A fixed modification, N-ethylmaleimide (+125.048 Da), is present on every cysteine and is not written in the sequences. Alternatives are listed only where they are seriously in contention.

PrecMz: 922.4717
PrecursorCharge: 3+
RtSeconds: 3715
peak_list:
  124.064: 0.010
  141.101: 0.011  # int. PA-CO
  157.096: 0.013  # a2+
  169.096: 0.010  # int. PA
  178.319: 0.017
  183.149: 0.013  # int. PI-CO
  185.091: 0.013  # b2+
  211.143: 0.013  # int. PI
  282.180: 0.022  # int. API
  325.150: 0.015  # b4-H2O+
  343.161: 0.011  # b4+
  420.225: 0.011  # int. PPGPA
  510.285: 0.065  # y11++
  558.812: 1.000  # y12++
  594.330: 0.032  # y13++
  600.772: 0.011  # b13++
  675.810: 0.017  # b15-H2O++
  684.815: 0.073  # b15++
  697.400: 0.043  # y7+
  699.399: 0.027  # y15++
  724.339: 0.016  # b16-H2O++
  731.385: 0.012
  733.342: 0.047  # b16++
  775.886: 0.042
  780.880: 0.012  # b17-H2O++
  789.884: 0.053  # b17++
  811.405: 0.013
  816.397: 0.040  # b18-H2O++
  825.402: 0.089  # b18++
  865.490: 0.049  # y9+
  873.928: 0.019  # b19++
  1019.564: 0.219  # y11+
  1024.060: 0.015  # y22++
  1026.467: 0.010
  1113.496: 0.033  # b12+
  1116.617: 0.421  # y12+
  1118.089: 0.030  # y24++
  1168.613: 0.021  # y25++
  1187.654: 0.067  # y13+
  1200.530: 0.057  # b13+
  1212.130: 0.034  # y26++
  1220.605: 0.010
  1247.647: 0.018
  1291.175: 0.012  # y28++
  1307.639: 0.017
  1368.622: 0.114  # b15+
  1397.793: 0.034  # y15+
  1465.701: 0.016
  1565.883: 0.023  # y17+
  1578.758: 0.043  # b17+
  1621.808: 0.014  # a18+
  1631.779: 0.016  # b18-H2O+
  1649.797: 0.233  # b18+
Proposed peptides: {"SPSASTGMSLGHSPAPIAPPGPAPGLASPR": 0.99}
Mods: none
Precursor error: -1.2 ppm
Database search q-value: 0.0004
Precursor neutral mass: 2764.393 Da
Order not shown by the fragments: S1-P2, S3-A4, G7-M8, S9-H12, P14-A15, P20-G21, P22-A23, P24-R30

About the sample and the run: Species in the dataset: Yarrowia lipolytica and Rhodotorula toruloides. Experimental condition: strain: IFO0880; material: cells; method: label-free data-dependent acquisition, Orbitrap Fusion Lumos. Digested with trypsin. Fragment ions were generated by HCD.